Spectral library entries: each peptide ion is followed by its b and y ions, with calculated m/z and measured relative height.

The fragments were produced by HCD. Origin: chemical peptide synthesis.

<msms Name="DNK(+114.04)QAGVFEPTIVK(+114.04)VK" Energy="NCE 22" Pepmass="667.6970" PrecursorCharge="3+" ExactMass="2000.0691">
<mz_array>147.113 230.077 246.181 414.204 449.790 472.215 487.738 488.319 514.311 552.259 587.388 587.845 600.274 600.786 651.310 665.890 671.311 700.472 701.409 707.852 728.332 765.438 801.519 827.401 886.507 898.572 974.469 1027.615 1103.512 1174.683</mz_array>
<intensity_array>3 3 2 6 100 7 10 9 7 26 20 9 3 2 3 7 7 8 4 2 7 4 10 29 5 94 13 11 33 6</intensity_array>
<ann>"y1" "b2" "y2" "b7²⁺" "y7²⁺" "b3" "b8²⁺" "y3" "y8²⁺" "b9²⁺" "y4" "y9²⁺" "b4" "b10²⁺" "b11²⁺" "y11²⁺" "b5" "y5" "y12²⁺" "b12²⁺" "b6" "y13²⁺" "y6" "b7" "y14²⁺" "y7" "b8" "y8" "b9" "y9"</ann>
</msms>

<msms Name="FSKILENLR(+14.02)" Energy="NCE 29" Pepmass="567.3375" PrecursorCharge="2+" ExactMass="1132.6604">
<mz_array>189.135 235.108 302.219 363.203 416.262 450.287 476.287 493.803 545.304 589.371 658.388 771.472 899.567</mz_array>
<intensity_array>13 12 2 25 16 23 36 12 42 5 100 60 7</intensity_array>
<ann>"y1" "b2" "y2" "b3" "y3" "y7²⁺" "b4" "y8²⁺" "y4" "b5" "y5" "y6" "y7"</ann>
</msms>

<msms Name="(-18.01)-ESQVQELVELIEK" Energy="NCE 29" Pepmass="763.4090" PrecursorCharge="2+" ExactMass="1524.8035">
<mz_array>147.113 276.155 327.130 389.239 426.198 502.324 554.257 631.366 683.299 730.435 843.519 972.561 1100.620 1199.688</mz_array>
<intensity_array>16 18 100 16 37 19 22 35 33 30 29 71 55 15</intensity_array>
<ann>"y1" "y2" "b3" "y3" "b4" "y4" "b5" "y5" "b6" "y6" "y7" "y8" "y9" "y10"</ann>
</msms>

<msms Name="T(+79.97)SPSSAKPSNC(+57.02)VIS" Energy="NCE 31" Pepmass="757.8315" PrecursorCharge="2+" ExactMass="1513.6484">
<mz_array>106.050 219.134 531.766 592.276 623.808 776.361 904.456 975.493 1062.525 1149.557 1246.610 1296.529 1333.642</mz_array>
<intensity_array>5 100 9 9 25 45 26 16 15 35 22 27 15</intensity_array>
<ann>"y1" "y2" "y10²⁺" "y5" "y12²⁺" "y7" "y8" "y9" "y10" "y11" "y12" "b12" "y13"</ann>
</msms>